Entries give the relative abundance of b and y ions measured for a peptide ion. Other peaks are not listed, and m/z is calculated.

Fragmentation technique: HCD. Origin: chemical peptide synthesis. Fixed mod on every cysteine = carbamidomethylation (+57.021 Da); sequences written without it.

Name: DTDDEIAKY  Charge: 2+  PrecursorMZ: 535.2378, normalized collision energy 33
182.081 <48> = y_1, 217.082 <77> = b_2, 310.176 <100> = y_2, 332.109 <18> = b_3
369.687 <1> = y_6++, 381.213 <57> = y_3, 444.701 <1> = b_8++, 447.136 <12> = b_4
477.724 <1> = y_8++, 494.297 <17> = y_4, 576.178 <14> = b_5, 623.340 <10> = y_5
689.262 <3> = b_6, 738.367 <17> = y_6, 760.300 <1> = b_7, 853.394 <41> = y_7
888.395 <1> = b_8, 954.441 <1> = y_8

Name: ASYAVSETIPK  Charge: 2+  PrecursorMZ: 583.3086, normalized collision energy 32
147.113 <7> = y_1, 159.076 <10> = b_2, 244.166 <100> = y_2, 322.140 <36> = b_3
357.250 <8> = y_3, 387.224 <1> = y_7++, 393.177 <23> = b_4, 458.297 <8> = y_4
492.245 <4> = b_5, 504.274 <2> = y_9++, 579.277 <1> = b_6, 587.340 <8> = y_5
674.372 <56> = y_6, 773.440 <49> = y_7, 809.368 <1> = b_8, 844.477 <41> = y_8
922.452 <1> = b_9, 1007.541 <8> = y_9, 1094.573 <2> = y_10

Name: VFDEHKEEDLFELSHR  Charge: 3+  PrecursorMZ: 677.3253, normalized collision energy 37
156.593 <2> = y_2++, 175.119 <55> = y_1, 200.109 <4> = y_3++, 247.144 <17> = b_2
256.651 <3> = y_4++, 312.178 <21> = y_2, 321.172 <3> = y_5++, 362.171 <10> = b_3
394.706 <6> = y_6++, 399.210 <60> = y_3, 443.209 <2> = b_7++, 451.248 <1> = y_7++
491.214 <1> = b_4, 507.730 <5> = b_8++, 512.294 <94> = y_4, 565.243 <18> = b_9++
621.786 <3> = b_10++, 628.273 <12> = b_5, 641.337 <100> = y_5, 701.852 <9> = y_11++
756.367 <7> = b_6, 770.381 <17> = y_12++, 788.405 <80> = y_6, 834.902 <3> = y_13++
892.416 <8> = y_14++, 901.489 <26> = y_7, 965.950 <7> = y_15++, 1014.453 <6> = b_8
1016.516 <13> = y_8, 1129.480 <14> = b_9, 1145.559 <16> = y_9, 1242.564 <5> = b_10
1274.601 <27> = y_10, 1402.696 <15> = y_11

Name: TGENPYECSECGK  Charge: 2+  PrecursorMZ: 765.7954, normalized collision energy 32
147.113 <4> = y_1, 159.076 <31> = b_2, 204.134 <11> = y_2, 288.119 <30> = b_3
364.165 <22> = y_3, 402.162 <26> = b_4, 493.208 <9> = y_4, 499.215 <4> = b_5
516.692 <3> = y_8++, 565.218 <51> = y_9++, 580.240 <20> = y_5, 622.240 <7> = y_10++
662.278 <2> = b_6, 740.270 <39> = y_6, 869.313 <36> = y_7, 1032.376 <24> = y_8
1129.429 <100> = y_9, 1243.472 <13> = y_10

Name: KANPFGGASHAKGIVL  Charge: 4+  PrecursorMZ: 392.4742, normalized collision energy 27
132.102 <31> = y_1, 200.139 <5> = b_2, 231.170 <24> = y_2, 314.182 <56> = b_3
337.198 <2> = y_11+++, 369.237 <6> = y_7++, 386.221 <2> = y_12+++, 411.235 <100> = b_4
412.753 <6> = y_8++, 418.572 <3> = y_13+++, 448.272 <4> = y_9++, 476.782 <6> = y_10++
505.293 <77> = y_11++, 529.371 <2> = y_5, 578.827 <3> = y_12++, 600.408 <6> = y_6
612.318 <2> = b_13++, 737.467 <3> = y_7, 824.499 <3> = y_8

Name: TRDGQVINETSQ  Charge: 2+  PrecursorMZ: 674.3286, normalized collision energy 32
147.076 <100> = y_1, 234.108 <92> = y_2, 258.156 <5> = b_2, 329.169 <6> = b_6++
335.156 <17> = y_3, 373.183 <5> = b_3, 385.711 <3> = b_7++, 430.204 <3> = b_4
442.733 <4> = b_8++, 464.199 <3> = y_4, 507.254 <16> = b_9++, 557.778 <2> = b_10++
558.263 <27> = b_5, 578.242 <5> = y_5, 657.331 <70> = b_6, 691.326 <3> = y_6
770.416 <92> = b_7, 884.458 <42> = b_8, 1013.501 <54> = b_9, 1114.549 <28> = b_10
1201.581 <14> = b_11

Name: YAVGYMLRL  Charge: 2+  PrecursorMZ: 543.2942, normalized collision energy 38
132.102 <10> = y_1, 235.108 <54> = b_2, 288.203 <7> = y_2, 401.287 <9> = y_3
532.328 <17> = y_4, 695.391 <16> = y_5, 752.412 <100> = y_6, 851.481 <59> = y_7
922.518 <27> = y_8

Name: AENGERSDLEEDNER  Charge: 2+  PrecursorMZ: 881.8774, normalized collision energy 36
175.119 <54> = y_1, 201.087 <17> = b_2, 304.162 <8> = y_2, 315.130 <1> = b_3
372.151 <3> = b_4, 418.204 <100> = y_3, 533.231 <26> = y_4, 631.784 <27> = y_10++
657.295 <10> = b_6, 662.274 <29> = y_5, 673.279 <2> = b_12++, 696.305 <2> = y_11++
724.816 <7> = y_12++, 744.327 <2> = b_7, 781.838 <49> = y_13++, 791.317 <19> = y_6
846.359 <2> = y_14++, 859.354 <62> = b_8, 904.401 <58> = y_7, 972.438 <10> = b_9
1019.428 <17> = y_8, 1101.481 <21> = b_10, 1106.460 <30> = y_9, 1230.523 <14> = b_11
1345.550 <42> = b_12, 1459.593 <5> = b_13, 1588.636 <6> = b_14

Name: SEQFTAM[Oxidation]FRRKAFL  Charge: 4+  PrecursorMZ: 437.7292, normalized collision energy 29
132.102 <30> = y_1, 217.082 <35> = b_2, 345.140 <7> = b_3, 385.887 <3> = y_9+++
419.569 <20> = y_10+++, 468.592 <16> = y_11+++, 542.808 <10> = y_8++, 578.326 <60> = y_9++
628.850 <100> = y_10++, 702.384 <33> = y_11++, 766.414 <5> = y_12++

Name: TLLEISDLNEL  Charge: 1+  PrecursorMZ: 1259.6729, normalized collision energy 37
215.139 <100> = b_2, 328.223 <44> = b_3, 457.266 <34> = b_4, 570.350 <2> = b_5
657.382 <2> = b_6

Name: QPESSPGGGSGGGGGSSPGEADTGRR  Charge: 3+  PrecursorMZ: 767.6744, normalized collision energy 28
245.148 <5> = y_4++, 338.180 <3> = y_6++, 355.161 <1> = b_3, 479.739 <5> = y_9++
489.289 <3> = y_4, 523.255 <1> = y_10++, 529.225 <1> = b_5, 566.771 <1> = y_11++
680.814 <1> = y_15++, 709.324 <4> = y_16++, 752.840 <4> = y_17++, 781.351 <5> = y_18++
809.862 <7> = y_19++, 838.373 <9> = y_20++, 886.899 <100> = y_21++, 930.415 <10> = y_22++
973.931 <5> = y_23++, 1038.452 <7> = y_24++

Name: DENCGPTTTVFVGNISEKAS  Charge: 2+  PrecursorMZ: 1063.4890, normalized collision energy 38
245.077 <100> = b_2, 305.182 <68> = y_3, 359.120 <49> = b_3, 434.225 <17> = y_4
519.150 <15> = b_4, 521.257 <52> = y_5, 576.172 <8> = b_5, 634.341 <11> = y_6
748.384 <7> = y_7, 805.405 <38> = y_8, 904.473 <12> = y_9, 1051.542 <21> = y_10
1150.610 <12> = y_11, 1251.658 <8> = y_12

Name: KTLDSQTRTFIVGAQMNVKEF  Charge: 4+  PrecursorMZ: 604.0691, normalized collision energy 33
166.086 <58> = y_1, 230.150 <5> = b_2, 295.129 <6> = y_2, 343.234 <2> = b_3
384.191 <4> = y_6++, 423.224 <45> = y_3, 458.261 <8> = b_4, 465.754 <2> = b_8++
483.268 <3> = b_13+++, 516.278 <8> = b_9++, 522.292 <17> = y_4, 545.293 <3> = b_5
547.292 <2> = y_14+++, 589.812 <70> = b_10++, 618.326 <6> = y_11++, 631.328 <2> = b_17+++
636.335 <25> = y_5, 646.354 <100> = b_11++, 673.352 <2> = b_6, 695.888 <24> = b_12++
724.399 <57> = b_13++, 750.063 <2> = b_20+++, 759.917 <26> = b_14++, 762.391 <4> = y_20+++
767.376 <24> = y_6, 774.399 <3> = b_7, 823.947 <17> = b_15++, 895.434 <5> = y_7
946.488 <3> = b_17++, 1023.493 <2> = y_9, 1178.616 <2> = b_10, 1291.700 <2> = b_11

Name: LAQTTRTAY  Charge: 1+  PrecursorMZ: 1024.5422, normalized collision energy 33
185.128 <13> = b_2, 313.187 <37> = b_3, 414.235 <32> = b_4, 510.267 <27> = y_4
611.315 <36> = y_5, 671.383 <100> = b_6, 712.362 <11> = y_6, 772.431 <20> = b_7
843.468 <45> = b_8